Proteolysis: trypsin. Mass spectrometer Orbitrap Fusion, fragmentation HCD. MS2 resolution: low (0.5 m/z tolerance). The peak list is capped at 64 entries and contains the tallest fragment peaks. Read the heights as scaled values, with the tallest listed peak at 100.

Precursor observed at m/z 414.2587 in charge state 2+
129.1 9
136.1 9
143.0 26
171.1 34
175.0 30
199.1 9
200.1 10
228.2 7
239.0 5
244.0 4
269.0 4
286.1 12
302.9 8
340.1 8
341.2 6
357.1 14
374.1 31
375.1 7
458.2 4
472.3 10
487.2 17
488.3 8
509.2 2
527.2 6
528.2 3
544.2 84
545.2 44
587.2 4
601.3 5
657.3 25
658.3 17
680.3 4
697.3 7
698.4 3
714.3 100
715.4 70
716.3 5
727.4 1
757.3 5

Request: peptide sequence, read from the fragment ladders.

Neutral mass 826.503 Da (precursor m/z 414.2587, 2+).

y ions in order from the C-terminus, measured from water plus a proton (19.018):
y1 175.0: +156.0 = R
y2 302.9: +127.9 = K/Q
y3 374.1: +71.2 = A
y4 487.2: +113.1 = L/I
y5 544.2: +57.0 = G
y6 657.3: +113.1 = L/I
y7 714.3: +57.0 = G
Taking the last y ion from MH+ leaves 113.2 = L/I

b series read N-terminus first; origin at a proton (1.007):
b2 171.1: +170.1 = a gap (could be A + V, or G + L/I, in either order)
b4 341.2: +170.1 = a gap (could be A + V, or G + L/I, in either order)

Spectrum assigned to IGLGIAQR (calc. 826.502 Da). Note that the steps do not separate L from I or K from Q.

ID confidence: 99%
Assigned peaks:
714.3,y7
544.2,y5
171.1,b2
374.1,y3
175.0,y1
143.0,a2
657.3,y6
487.2,y4
357.1,y3-NH3
286.1,y2-NH3
302.9,y2
375.1,y3 isotope
697.3,y7-NH3
341.2,b4
527.2,y5-NH3
244.0,y4²⁺
698.4,y7-NH3 isotope